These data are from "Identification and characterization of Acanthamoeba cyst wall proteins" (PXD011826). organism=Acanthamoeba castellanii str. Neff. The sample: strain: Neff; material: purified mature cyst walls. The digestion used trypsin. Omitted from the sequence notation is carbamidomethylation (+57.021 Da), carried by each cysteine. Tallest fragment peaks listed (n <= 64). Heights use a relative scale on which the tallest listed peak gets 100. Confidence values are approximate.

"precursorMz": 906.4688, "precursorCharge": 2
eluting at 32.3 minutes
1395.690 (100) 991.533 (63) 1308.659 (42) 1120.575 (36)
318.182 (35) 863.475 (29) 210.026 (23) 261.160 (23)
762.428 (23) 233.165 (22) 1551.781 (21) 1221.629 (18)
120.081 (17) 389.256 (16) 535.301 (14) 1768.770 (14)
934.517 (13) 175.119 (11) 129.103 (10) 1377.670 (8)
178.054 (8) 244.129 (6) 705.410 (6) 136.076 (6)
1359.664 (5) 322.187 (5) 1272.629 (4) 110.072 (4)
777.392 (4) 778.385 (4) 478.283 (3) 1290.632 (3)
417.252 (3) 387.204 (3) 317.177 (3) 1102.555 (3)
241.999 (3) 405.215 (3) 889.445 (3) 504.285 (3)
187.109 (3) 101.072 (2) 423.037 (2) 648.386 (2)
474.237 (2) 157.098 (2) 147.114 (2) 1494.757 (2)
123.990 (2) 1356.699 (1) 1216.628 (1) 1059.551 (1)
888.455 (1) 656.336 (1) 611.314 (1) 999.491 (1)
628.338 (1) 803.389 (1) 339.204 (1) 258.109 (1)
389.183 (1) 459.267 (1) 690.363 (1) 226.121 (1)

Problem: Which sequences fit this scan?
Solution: FLGVSSTEGATGGIGGVFR, 99%

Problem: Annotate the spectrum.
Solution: 120.081 -> imm(F), 129.103 -> internal GV-CO, 157.098 -> internal GV, 175.119 -> y1, 187.109 -> internal VS, 226.121 -> internal GVS-H2O, 233.165 -> a2, 244.129 -> internal GVS, 258.109 -> internal EGA, 261.160 -> b2, 318.182 -> b3, 322.187 -> y2, 389.256 -> a4, 417.252 -> b4, 478.283 -> y4, 504.285 -> b5, 535.301 -> y5, 611.314 -> y13^2+, 648.386 -> y6, 705.410 -> y7, 762.428 -> y8, 803.389 -> b8-H2O, 863.475 -> y9, 934.517 -> y10, 991.533 -> y11, 1102.555 -> y12-H2O, 1120.575 -> y12, 1221.629 -> y13, 1308.659 -> y14, 1377.670 -> y15-H2O, 1395.690 -> y15, 1494.757 -> y16, 1551.781 -> y17

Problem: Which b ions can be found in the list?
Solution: b2, b3, b4 and b5.

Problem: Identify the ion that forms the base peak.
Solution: It is y15 at m/z 1395.690: the last 15 residues (SSTEGATGGIGGVFR), charge 1+.